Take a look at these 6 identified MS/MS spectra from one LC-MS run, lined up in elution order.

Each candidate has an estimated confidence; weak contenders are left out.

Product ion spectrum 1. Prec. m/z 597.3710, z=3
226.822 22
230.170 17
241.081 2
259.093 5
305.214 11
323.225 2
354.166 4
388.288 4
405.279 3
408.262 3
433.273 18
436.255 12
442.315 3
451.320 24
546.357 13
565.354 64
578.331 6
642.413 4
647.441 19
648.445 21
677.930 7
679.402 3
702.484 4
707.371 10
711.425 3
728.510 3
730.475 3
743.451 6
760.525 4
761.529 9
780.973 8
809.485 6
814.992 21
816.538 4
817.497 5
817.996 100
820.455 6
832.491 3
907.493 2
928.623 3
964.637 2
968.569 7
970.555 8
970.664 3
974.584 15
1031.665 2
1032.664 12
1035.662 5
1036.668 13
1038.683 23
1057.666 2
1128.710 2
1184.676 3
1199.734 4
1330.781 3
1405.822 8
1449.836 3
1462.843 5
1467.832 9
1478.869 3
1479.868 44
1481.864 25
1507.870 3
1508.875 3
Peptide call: (+304.21)-MAAEISK(+304.21)K(+304.21), probability 90%
Chemical formula: C61[13C]21H143N13[15N]6O21S
Precursor error: -2.3 ppm
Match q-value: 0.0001
From protein: DUF4142 domain-containing protein (Bd0172, Q6MRB8)
Location: 109-116
Taxon: Bdellovibrio bacteriovorus
Order taken from the database: none
Peak identities: whole tag 305.214, a1 408.262, b1 436.255, y2++ 442.315, y1 451.320, b3 578.331, y6++ 642.413, y7++ 677.930, b4 707.371, b5 820.455, b6 907.493

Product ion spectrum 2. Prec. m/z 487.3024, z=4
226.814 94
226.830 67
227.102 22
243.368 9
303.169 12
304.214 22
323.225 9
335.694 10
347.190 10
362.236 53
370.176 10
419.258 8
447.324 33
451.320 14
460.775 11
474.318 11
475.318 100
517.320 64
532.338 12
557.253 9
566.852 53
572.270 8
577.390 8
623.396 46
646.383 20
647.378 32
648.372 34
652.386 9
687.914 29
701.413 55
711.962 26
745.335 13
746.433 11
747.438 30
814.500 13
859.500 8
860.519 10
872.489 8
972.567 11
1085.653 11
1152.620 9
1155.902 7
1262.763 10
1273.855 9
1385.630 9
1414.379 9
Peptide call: (+304.21)-GIPELVLTPDRK(+304.21), probability 99%
Chemical formula: C76[13C]14H154N18[15N]4O24
Precursor error: -2.7 ppm
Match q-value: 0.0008
From protein: Acriflavin resistance protein (B9G79_12980, A0A1Z3NAF2)
Location: 714-725
Taxon: Bdellovibrio bacteriovorus
Order taken from the database: T8-D10
Peak identities: int PE 227.102, y2++ 304.214, b1 362.236, a2 447.324, y1 451.320, y5++ 460.775, b2 475.318, y6++ 517.320, y7++ 566.852, y8++ 623.396, y9++ 687.914, b4 701.413, b5 814.500

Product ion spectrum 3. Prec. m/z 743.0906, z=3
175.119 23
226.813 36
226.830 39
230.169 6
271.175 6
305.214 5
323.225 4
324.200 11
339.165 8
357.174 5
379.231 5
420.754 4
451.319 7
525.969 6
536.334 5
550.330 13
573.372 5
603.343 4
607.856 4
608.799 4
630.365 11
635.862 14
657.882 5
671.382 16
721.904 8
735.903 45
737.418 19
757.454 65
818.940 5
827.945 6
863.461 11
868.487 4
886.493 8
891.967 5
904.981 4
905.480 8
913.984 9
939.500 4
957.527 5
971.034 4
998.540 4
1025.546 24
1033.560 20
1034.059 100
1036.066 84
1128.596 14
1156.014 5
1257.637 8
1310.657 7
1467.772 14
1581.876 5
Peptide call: (+304.21)-WRLPIENGAEPSATLIR, probability 99%
Chemical formula: C94[13C]7H164N26[15N]2O28
Precursor error: +2.4 ppm
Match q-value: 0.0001
From protein: Putative lipoprotein (Bd2031, Q6MLH9)
Location: 90-106
Taxon: Bdellovibrio bacteriovorus
Order taken from the database: W1-R2, P4-I5, N7-G8, P11-S12
Peak identities: y1 175.119, y2-NH3 271.175, whole tag 305.214, b2++ 324.200, int IEN-H2O 339.165, int IEN 357.174, y7++ 379.231, b4-NH3++ 420.754, b6++ 550.330, y5 573.372, b2-NH3 630.365, b8++ 635.862, b9++ 671.382, b10++ 735.903, precursor-NH3+++ 737.418, y7 757.454, b12-H2O++ 818.940, b12++ 827.945, b13++ 863.461, y8-H2O 868.487, y8 886.493, b14-H2O++ 904.981, b14-NH3++ 905.480, b14++ 913.984, y9 957.527, y11 1128.596, y12 1257.637, y14 1467.772

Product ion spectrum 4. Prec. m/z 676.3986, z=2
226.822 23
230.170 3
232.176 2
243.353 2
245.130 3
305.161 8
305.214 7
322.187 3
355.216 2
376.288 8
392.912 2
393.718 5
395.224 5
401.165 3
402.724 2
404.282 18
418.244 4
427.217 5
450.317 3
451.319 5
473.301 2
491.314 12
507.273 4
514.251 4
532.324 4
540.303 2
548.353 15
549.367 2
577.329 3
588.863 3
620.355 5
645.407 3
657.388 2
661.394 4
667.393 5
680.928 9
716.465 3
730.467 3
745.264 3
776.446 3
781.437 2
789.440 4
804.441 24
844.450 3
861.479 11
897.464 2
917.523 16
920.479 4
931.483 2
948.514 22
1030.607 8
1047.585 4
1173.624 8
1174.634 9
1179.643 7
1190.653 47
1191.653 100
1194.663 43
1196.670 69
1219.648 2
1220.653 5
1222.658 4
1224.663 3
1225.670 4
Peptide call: (+304.21)-VSPSELLFR, probability 99%
Chemical formula: C56[13C]7H103N13[15N]2O17
Precursor error: -0.4 ppm
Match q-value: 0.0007
From protein: Putative UVB-resistance protein (Bd2486, Q6MKB8)
Location: 243-251
Taxon: Bdellovibrio bacteriovorus
Order taken from the database: P3-E5, F8-R9
Peak identities: y2-NH3 305.161, whole tag 305.214, y2 322.187, a1 376.288, int SPSE 401.165, b1 404.282, y3-NH3 418.244, int PSEL 427.217, b2-H2O 473.301, b2 491.314, int PSELL 540.303, y4 548.353, b4-H2O 657.388, precursor-H2O++ 667.393, a5 776.446, b5 804.441, y7-NH3 844.450, y7 861.479, b6 917.523, y8-NH3 931.483, y8 948.514, b7 1030.607

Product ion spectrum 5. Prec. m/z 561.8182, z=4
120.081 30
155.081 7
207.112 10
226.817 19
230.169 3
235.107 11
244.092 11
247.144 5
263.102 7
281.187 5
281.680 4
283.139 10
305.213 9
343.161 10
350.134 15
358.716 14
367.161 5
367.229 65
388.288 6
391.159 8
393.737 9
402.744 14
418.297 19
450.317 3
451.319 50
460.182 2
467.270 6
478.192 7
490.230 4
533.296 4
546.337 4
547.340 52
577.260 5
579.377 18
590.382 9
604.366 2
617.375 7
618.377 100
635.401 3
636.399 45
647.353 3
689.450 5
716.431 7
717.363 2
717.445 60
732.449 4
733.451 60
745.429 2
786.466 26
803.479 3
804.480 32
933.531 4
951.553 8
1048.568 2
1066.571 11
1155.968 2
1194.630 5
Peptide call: (+304.21)-LEAVSFDQVFAPGQK(+304.21), probability 99%
Chemical formula: C91[13C]14H164N20[15N]4O29
Precursor error: -0.5 ppm
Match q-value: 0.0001
From protein: EF-hand domain-containing protein (Bd2723, Q6MJP7)
Location: 160-174
Taxon: Bdellovibrio bacteriovorus
Order taken from the database: V9-F10
Peak identities: imm F 120.081, int PG 155.081, int SF-CO 207.112, int SF 235.107, int DQ 244.092, int VF 247.144, int FD 263.102, y2-NH3++ 281.680, int PGQ 283.139, whole tag 305.213, int DQV 343.161, int SFD 350.134, y4-NH3++ 358.716, y4++ 367.229, int FDQ 391.159, y5++ 402.744, b1 418.297, y1 451.319, int SFDQ 478.192, int FDQV 490.230, b2 547.340, y2 579.377, a3 590.382, b3 618.377, y3 636.399, y9++ 647.353, a4 689.450, y4-NH3 716.431, b4 717.445, y4 733.451, b5-H2O 786.466, b5 804.480, b6-H2O 933.531, b6 951.553, b7-H2O 1048.568, b7 1066.571, b8 1194.630

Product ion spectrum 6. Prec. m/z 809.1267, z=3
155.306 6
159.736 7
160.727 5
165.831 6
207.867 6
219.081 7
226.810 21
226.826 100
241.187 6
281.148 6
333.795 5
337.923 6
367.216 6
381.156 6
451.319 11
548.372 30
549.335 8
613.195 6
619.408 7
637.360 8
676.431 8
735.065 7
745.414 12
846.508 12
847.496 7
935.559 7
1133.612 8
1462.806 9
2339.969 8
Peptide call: (+304.21)-MISPLIEQGVDYVGAPK(+304.21), probability 90%
Chemical formula: C98[13C]14H183N21[15N]4O31S
Precursor error: -0.0 ppm
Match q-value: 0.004
From protein: Probable Ca2+/H+ antiporter ChaA (chaA, Q6ML82)
Location: 244-260
Taxon: Bdellovibrio bacteriovorus
Order taken from the database: M1-I2, S3-L5, I6-V13
Peak identities: y1 451.319, y2 548.372, b2 549.335, y3 619.408, y4 676.431, b5 846.508

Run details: The sample was prepared from Bdellovibrio bacteriovorus HD100. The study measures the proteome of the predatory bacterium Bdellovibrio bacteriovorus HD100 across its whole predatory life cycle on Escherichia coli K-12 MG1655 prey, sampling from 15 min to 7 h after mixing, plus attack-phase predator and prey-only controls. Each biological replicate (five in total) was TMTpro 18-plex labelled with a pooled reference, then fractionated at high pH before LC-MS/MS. The sample: strain: HD100 and K-12 MG1655; material: cell pellet; genotype: wild type; medium: Ca/HEPES buffer. The protease used was trypsin. What were the spectra measured on? Orbitrap Fusion Lumos.